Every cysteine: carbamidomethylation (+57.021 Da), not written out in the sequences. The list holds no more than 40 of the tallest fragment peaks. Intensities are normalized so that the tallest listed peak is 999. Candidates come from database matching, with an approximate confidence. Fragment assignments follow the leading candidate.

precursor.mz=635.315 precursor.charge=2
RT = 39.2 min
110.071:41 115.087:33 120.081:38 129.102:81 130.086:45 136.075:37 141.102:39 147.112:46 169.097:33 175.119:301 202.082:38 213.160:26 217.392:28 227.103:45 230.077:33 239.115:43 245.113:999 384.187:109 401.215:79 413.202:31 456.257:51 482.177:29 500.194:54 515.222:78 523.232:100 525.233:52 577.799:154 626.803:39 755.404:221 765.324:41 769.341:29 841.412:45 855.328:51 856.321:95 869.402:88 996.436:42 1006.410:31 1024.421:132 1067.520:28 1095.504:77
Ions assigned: none made
Match: unknown
Measured neutral mass: 1268.615 Da

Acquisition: The sample was sourced from Homo sapiens. Recorded for this sample: material: wound fluid; clinical group: fingertip amputation wound; treatment: silicone finger cap. enzyme=trypsin. What were the spectra measured on? Q Exactive HF.